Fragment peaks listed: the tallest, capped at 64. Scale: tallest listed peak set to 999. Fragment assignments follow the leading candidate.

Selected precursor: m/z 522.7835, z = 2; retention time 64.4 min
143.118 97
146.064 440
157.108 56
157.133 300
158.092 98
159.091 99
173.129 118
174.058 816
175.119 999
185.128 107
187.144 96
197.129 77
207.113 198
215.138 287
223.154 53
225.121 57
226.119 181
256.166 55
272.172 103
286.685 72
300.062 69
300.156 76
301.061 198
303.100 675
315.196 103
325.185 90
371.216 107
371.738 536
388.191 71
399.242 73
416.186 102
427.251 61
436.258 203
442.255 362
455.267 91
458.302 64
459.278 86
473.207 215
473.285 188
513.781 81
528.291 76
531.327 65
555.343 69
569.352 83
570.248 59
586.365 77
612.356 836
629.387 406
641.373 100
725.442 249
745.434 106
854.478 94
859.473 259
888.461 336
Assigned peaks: 175.119 (y(1) +R) | 459.278 (y(4) +AGR) | 286.685 (y(5)^2 +L) | 629.387 (y(6) +G) | 315.196 (y(6)^2) | 371.738 (y(7)^2 +L) | 436.258 (y(8)^2 +E) | 174.058 (b(1) +(ac)-M) | 303.100 (b(2) +E) | 416.186 (b(3) +L) | 473.207 (b(4) +G) | 157.108 (y(1)-18) | 158.092 (y(1)-17) | 371.216 (y(3)-17) | 442.255 (y(4)-17) | 612.356 (y(6)-17) | 725.442 (y(7)-17) | 854.478 (y(8)-17) | 427.251 (y(8)-18^2) | 146.064 (a(1)) | 388.191 (a(3)) | 513.781 (p-18^2) | 157.133 (int LA-28) | 185.128 (int LA) | 300.156 (int ELG)
Peptide: (ac)-MELGLAGRR (near certain, 99%)
Modifications: acetylation on the N-terminus
Elemental formula: C43H77N15O13S
Calculated monoisotopic mass: 1043.5546 Da
Precursor error: -2.1 ppm
Intensity explained: 68%
Backbone bonds with an ion: 6 of 8
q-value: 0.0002
Organism: Equus caballus
Order taken from the database: A6-R8

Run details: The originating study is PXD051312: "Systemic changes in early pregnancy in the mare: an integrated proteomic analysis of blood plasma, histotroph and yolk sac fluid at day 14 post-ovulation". The material is from Equus caballus. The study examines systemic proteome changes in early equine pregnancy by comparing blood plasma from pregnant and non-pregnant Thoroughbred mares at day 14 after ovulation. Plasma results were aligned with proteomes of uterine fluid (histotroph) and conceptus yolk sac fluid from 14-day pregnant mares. The proteins underwent trypsin digestion. Fragmentation by HCD.